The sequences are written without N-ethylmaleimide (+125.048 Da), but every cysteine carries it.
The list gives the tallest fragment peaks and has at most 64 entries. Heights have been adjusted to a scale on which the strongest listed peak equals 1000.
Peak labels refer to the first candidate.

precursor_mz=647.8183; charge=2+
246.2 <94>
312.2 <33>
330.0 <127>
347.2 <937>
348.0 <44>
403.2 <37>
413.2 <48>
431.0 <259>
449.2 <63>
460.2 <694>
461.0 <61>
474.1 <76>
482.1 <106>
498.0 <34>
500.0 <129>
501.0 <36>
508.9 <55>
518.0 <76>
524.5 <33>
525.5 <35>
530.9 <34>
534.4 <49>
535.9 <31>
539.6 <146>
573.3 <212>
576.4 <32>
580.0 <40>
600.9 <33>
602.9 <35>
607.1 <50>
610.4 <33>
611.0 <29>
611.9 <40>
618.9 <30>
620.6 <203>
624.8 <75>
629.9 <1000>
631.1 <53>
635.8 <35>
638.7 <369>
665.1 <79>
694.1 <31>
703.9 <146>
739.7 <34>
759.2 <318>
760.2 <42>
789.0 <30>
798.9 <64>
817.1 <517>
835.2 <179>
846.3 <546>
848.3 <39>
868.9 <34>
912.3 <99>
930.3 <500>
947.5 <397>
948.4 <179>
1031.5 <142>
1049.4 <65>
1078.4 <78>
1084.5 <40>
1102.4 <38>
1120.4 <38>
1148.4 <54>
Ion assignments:
246.2 → y2
347.2 → y3
460.2 → y4
573.3 → y5
759.2 → y7
846.3 → y8
947.5 → y9
1078.4 → y10
539.6 → y10++
449.2 → b4
665.1 → b6
835.2 → b8
1049.4 → b10
1120.4 → b11
1148.4 → y11-NH3
431.0 → b4-H2O
518.0 → b5-H2O
817.1 → b8-H2O
1031.5 → b10-H2O
1102.4 → b11-H2O
330.0 → b3-H2O or y3-NH3
930.3 → b9-H2O or y9-NH3
638.7 → precursor-H2O++
461.0 → y4 13C
760.2 → y7 13C
Sequence: ESMTSEGLITAR
Probability correct: 99%
Modifications: none
Monoisotopic mass: 1293.6235 Da
Intensity explained: 66%
Backbone bonds with an ion: 10 of 11
Measured neutral mass: 1293.622 Da

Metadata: Digestion: trypsin. Fragmentation by CID; spectra measured on Orbitrap Fusion Lumos. The fragment scans are low resolution (about ±0.5 m/z).